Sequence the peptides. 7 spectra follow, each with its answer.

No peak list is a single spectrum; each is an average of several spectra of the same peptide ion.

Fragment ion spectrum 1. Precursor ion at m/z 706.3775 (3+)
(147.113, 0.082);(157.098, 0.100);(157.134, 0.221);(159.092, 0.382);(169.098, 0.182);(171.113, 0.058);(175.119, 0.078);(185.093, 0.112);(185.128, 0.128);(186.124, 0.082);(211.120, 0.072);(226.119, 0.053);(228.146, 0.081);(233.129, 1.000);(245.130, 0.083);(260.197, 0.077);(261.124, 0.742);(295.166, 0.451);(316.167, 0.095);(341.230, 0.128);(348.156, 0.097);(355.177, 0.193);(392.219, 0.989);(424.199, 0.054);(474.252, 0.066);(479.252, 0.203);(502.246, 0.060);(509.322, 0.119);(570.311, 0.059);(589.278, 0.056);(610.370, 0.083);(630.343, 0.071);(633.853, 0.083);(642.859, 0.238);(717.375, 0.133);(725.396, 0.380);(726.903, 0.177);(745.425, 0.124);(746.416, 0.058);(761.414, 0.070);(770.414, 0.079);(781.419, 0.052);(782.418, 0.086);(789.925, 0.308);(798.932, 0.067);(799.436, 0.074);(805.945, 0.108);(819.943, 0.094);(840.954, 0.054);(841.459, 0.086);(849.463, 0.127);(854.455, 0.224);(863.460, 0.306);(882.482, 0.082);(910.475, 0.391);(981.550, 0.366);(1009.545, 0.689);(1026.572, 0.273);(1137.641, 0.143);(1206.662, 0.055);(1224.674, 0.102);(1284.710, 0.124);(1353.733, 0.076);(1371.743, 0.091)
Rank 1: ARLPATDGQVKFPAWSPYL
Confidence in the match: 99%
Also possible: none close
Chemical formula: C100H149N25O26
Calculated mass: 2116.1106 Da
Peak identities: y2 = 295.166 | y3 = 392.219 | y4 = 479.252 | b2 = 228.146 | b3 = 341.230 | b5 = 509.322 | b6 = 610.370 | b7 = 725.396 | b8 = 782.418 | b9 = 910.475 | b10 = 1009.545 | b11 = 1137.641 | b12 = 1284.710 | b12²⁺ = 642.859 | b14²⁺ = 726.903 | b15²⁺ = 819.943 | b16²⁺ = 863.460 | b2-NH3 = 211.120 | b12-H2O²⁺ = 633.853 | b16-H2O²⁺ = 854.455 | a9 = 882.482 | a10 = 981.550 | internal-SP-CO = 157.098 | internal-PA = 169.098 | internal-SP = 185.093 | internal-PY-CO = 233.129 | internal-FP = 245.130 | internal-PY = 261.124 | internal-FPA = 316.167 | internal-SPY = 348.156 | internal-PAW = 355.177 | internal-FPAW = 502.246 | immonium W = 159.092

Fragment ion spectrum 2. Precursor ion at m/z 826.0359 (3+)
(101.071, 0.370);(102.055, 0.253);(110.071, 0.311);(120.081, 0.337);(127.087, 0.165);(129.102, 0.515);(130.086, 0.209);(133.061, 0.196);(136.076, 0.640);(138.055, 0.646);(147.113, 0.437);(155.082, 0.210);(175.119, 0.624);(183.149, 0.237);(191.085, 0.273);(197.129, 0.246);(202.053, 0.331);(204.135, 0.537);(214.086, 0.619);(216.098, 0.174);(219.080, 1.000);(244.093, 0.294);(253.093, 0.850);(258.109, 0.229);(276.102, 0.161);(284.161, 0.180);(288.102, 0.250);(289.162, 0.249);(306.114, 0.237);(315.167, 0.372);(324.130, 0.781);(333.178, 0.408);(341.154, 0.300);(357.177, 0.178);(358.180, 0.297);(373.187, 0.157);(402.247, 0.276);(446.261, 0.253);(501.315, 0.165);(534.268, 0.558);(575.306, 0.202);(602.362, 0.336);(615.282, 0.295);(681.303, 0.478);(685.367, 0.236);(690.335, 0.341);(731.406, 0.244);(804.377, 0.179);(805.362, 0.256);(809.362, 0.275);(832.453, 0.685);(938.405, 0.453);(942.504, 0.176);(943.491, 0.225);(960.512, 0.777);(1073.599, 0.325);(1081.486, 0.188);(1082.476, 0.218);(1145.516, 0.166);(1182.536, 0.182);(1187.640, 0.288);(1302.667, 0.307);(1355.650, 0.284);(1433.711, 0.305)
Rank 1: DHAPLM[+15.9949]QEIN[+0.9840]QTGGYNDEIEGK
Confidence in the match: 90%
Also possible: DHAPLM[+15.9949]QEINQTGGYN[+0.9840]DEIEGK (confidence 5%)
The doubt is over which residue is modified.
Chemical formula: C103H158N28O41S
Calculated mass: 2475.0860 Da
Peak identities for the first candidate: y1 = 147.113 | y2 = 204.135 | y3 = 333.178 | y4 = 446.261 | y5 = 575.306 | y6 = 690.335 | y7 = 804.377 | y10 = 1081.486 | y11 = 1182.536 | b2 = 253.093 | b3 = 324.130 | b5 = 534.268 | b6 = 681.303 | b6²⁺ = 341.154 | b7 = 809.362 | b8 = 938.405 | y1-H2O = 129.102 | y1-NH3 = 130.086 | y3-H2O = 315.167 | internal-TGG = 216.098 | internal-IN[+0.9840]Q = 357.177 | internal-PLM[+15.9949] = 358.180 | internal-PLM[+15.9949]QE = 615.282 | immonium Q = 101.071 | immonium E = 102.055 | immonium H = 110.071 | immonium Y = 136.076 | y10 M+1 = 1082.476

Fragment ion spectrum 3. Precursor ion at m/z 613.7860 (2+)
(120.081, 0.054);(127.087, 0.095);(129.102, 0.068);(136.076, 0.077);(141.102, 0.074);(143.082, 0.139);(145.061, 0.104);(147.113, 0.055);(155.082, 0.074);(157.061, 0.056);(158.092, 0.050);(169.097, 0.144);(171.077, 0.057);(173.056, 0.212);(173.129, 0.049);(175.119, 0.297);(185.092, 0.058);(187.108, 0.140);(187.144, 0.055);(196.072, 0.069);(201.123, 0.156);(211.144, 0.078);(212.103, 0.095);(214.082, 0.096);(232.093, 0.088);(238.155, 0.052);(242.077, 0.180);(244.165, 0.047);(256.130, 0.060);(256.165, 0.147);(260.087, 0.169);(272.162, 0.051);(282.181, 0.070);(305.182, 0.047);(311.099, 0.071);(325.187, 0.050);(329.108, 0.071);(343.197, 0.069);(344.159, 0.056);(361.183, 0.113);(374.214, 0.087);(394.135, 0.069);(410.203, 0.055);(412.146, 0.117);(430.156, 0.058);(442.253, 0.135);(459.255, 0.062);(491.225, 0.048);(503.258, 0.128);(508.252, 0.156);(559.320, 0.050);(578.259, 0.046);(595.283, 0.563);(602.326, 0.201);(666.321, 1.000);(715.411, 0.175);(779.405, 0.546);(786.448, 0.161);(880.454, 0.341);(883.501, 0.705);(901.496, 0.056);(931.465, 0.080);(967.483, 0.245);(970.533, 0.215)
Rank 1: DGSSTLASFGER
Confidence in the match: 99%
Also possible: none close
Chemical formula: C50H79N15O21
Calculated mass: 1225.5575 Da
Peak identities: y1 = 175.119 | y3 = 361.183 | y4 = 508.252 | y5 = 595.283 | y6 = 666.321 | y7 = 779.405 | y8 = 880.454 | y9 = 967.483 | b2 = 173.056 | b3 = 260.087 | y1-NH3 = 158.092 | y3-NH3 = 344.159 | y4-NH3 = 491.225 | y5-NH3 = 578.259 | b3-H2O = 242.077 | b4-H2O = 329.108 | b5-H2O = 430.156 | a2 = 145.061 | a3 = 232.093 | internal-LAS = 272.162 | immonium F = 120.081

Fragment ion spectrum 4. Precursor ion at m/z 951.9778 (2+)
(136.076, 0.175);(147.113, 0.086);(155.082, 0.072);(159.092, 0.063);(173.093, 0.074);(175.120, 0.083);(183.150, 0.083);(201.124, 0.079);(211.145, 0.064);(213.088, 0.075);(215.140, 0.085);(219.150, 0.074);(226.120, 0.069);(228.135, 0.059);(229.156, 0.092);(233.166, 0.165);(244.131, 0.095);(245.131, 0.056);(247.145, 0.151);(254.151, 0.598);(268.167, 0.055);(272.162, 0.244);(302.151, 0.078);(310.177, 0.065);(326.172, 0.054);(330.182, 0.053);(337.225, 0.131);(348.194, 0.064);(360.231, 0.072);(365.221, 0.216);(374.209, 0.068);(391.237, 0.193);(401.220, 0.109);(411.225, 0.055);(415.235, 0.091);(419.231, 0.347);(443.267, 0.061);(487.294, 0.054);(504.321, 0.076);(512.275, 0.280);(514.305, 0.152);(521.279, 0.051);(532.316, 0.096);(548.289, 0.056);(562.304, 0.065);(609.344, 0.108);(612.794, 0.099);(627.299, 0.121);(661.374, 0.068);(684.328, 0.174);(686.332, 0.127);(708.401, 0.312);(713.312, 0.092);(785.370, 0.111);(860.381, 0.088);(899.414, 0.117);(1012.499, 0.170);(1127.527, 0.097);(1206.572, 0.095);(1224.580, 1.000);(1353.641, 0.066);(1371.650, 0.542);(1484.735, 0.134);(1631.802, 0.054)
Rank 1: ATVFIFPDLNTGN[+0.9840]TTYK
Confidence in the match: 99%
Also possible: none close
Chemical formula: C88H131N19O28
Calculated mass: 1901.9411 Da
Peak identities: y1 = 147.113 | y2 = 310.177 | y3 = 411.225 | y4 = 512.275 | y5 = 627.299 | y6 = 684.328 | y7 = 785.370 | y8 = 899.414 | y9 = 1012.499 | y10 = 1127.527 | y11 = 1224.580 | y11²⁺ = 612.794 | y12 = 1371.650 | y12²⁺ = 686.332 | y13 = 1484.735 | y14 = 1631.802 | b2 = 173.093 | b3 = 272.162 | b4 = 419.231 | b5 = 532.316 | y11-H2O = 1206.572 | y12-H2O = 1353.641 | b2-H2O = 155.082 | b3-H2O = 254.151 | b4-H2O = 401.220 | b5-H2O = 514.305 | b6-H2O = 661.374 | a4 = 391.237 | a5 = 504.321 | internal-TV = 201.124 | internal-PD = 213.088 | internal-VF-CO = 219.150 | internal-LN = 228.135 | internal-FP = 245.131 | internal-VF = 247.145 | internal-PDL = 326.172 | internal-TVF-H2O = 330.182 | internal-TVF = 348.194 | internal-VFI = 360.231 | immonium Y = 136.076

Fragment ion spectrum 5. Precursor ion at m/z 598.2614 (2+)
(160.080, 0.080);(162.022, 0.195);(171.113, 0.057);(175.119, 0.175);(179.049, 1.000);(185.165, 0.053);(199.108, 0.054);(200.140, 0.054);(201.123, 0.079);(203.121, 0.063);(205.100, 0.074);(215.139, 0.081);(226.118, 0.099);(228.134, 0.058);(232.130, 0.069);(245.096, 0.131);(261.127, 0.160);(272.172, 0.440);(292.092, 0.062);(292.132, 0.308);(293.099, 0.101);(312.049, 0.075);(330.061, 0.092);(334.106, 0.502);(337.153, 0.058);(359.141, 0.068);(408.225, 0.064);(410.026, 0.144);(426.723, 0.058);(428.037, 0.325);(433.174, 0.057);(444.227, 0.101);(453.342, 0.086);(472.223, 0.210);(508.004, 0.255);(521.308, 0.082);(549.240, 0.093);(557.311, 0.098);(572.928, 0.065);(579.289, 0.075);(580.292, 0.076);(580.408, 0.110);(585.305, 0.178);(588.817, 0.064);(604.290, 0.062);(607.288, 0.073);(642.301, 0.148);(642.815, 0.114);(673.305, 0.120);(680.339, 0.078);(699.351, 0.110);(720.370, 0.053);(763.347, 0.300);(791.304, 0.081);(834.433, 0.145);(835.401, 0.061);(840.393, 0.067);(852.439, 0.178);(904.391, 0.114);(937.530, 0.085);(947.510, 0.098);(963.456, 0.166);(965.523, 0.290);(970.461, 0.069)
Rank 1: DAM[+15.9949]VPM[+15.9949]GGLLC[+57.0215]
Confidence in the match: 99%
Also possible: none close
Chemical formula: C48H82N12O17S3
Calculated mass: 1194.5083 Da
Peak identities: y1 = 179.049 | y2 = 292.132 | y7 = 763.347 | b3 = 334.106 | b4 = 433.174 | b8 = 791.304 | b9 = 904.391 | y4-H2O = 444.227 | y7-CH4SO = 699.351 | b9-CH4SO = 840.393 | internal-GGL = 228.134 | internal-PM[+15.9949]GG = 359.141 | internal-PM[+15.9949]GGL = 472.223 | internal-PM[+15.9949]GGLL = 585.305

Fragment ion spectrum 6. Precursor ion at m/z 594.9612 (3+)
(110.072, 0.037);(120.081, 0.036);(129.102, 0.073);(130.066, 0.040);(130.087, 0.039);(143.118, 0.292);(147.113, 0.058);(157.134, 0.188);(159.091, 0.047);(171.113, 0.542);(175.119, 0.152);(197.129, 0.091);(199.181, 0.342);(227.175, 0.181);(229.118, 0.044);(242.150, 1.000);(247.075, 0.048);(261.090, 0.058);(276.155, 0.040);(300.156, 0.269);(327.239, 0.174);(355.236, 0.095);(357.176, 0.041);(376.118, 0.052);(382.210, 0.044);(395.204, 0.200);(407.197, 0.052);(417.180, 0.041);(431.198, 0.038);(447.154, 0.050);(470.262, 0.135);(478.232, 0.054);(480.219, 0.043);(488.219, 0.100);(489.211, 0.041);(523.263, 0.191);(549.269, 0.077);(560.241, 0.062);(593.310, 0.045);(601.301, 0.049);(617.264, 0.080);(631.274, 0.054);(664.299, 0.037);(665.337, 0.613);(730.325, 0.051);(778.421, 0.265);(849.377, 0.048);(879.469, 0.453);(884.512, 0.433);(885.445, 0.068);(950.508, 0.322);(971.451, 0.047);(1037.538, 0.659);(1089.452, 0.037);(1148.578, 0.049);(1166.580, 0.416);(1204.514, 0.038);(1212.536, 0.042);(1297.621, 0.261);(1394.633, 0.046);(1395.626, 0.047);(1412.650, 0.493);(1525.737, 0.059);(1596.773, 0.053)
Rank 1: AVAIDM[+15.9949]ESATIAAQGYR
Confidence in the match: 99%
Also possible: none close
Chemical formula: C75H123N21O27S
Calculated mass: 1781.8618 Da
Peak identities: y1 = 175.119 | y3 = 395.204 | y4 = 523.263 | y6 = 665.337 | y7 = 778.421 | y8 = 879.469 | y9 = 950.508 | y10 = 1037.538 | y11 = 1166.580 | b2 = 171.113 | b3 = 242.150 | b4 = 355.236 | b5 = 470.262 | y11-H2O = 1148.578 | a2 = 143.118 | a4 = 327.239 | internal-ID = 229.118 | internal-AID = 300.156

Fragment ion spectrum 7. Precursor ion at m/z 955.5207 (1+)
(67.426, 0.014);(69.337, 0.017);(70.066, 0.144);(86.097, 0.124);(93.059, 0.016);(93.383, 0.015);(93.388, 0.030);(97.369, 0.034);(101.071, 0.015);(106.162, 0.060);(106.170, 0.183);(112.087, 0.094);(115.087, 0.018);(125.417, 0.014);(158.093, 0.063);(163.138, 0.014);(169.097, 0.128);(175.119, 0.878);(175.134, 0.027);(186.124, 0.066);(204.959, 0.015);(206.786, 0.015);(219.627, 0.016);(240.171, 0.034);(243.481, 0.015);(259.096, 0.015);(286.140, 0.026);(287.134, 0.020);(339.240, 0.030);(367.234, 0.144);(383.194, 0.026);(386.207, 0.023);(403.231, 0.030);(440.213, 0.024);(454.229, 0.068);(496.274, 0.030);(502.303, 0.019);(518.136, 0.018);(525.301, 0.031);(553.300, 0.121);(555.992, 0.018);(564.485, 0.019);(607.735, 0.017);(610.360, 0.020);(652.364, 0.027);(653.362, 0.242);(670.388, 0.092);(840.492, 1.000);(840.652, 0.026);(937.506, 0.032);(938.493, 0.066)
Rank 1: DGIPAVVER
Confidence in the match: 99%
Also possible: none close
Chemical formula: C41H70N12O14
Calculated mass: 954.5134 Da
Peak identities: y1 = 175.119 | y3 = 403.231 | y4 = 502.303 | y6 = 670.388 | y8 = 840.492 | b3 = 286.140 | b4 = 383.194 | b5 = 454.229 | b6 = 553.300 | b7 = 652.364 | y6-NH3 = 653.362 | a6 = 525.301 | precursor-H2O = 937.506 | precursor-NH3 = 938.493 | internal-PA = 169.097 | internal-PAVV = 367.234 | internal-PAVVE = 496.274 | immonium P = 70.066 | immonium L/I = 86.097 | immonium R-NH3 = 112.087

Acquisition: Sample species: Escherichia coli. Fragmented by HCD.